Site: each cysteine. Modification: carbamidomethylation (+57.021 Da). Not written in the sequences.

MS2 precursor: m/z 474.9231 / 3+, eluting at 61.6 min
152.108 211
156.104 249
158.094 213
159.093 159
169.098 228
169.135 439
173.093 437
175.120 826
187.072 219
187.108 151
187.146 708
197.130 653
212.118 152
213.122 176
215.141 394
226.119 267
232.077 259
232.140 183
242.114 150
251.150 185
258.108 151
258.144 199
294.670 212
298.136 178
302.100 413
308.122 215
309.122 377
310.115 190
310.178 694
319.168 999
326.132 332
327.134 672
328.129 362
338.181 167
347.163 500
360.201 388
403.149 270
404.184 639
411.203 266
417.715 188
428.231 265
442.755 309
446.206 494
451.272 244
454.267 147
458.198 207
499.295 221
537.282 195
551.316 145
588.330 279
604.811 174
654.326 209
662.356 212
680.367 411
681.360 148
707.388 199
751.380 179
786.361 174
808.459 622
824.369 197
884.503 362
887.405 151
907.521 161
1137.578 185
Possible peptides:
#1 LTADDVKEQIYK | 0.99
Modifications: none
Monoisotopic mass: 1421.7402 Da
Precursor mass error: +5.1 ppm
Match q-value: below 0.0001
Order taken from the database: L1-T2, Q9-I10, Y11-K12
Interpreted peaks: 187.146 -> a2+, 310.178 -> y2+, 197.130 -> b2-H2O+, 808.459 -> y6+, 302.100 -> internal ADD, 680.367 -> y5+, 215.141 -> b2+, 403.149 -> internal TADD, 662.356 -> y5-H2O+, 1137.578 -> y9+, 604.811 -> y10++, 907.521 -> y7+, 454.267 -> y7++, 551.316 -> y4+

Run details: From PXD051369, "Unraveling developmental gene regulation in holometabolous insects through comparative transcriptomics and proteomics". The sample was taken from Bombyx mori. Sample details: material: whole animal; time: egg, freshly laid (white); stage: egg. Peptides were generated by digestion with trypsin. The peptide ions were fragmented by HCD; the mass spectrometer was Orbitrap Exploris 480.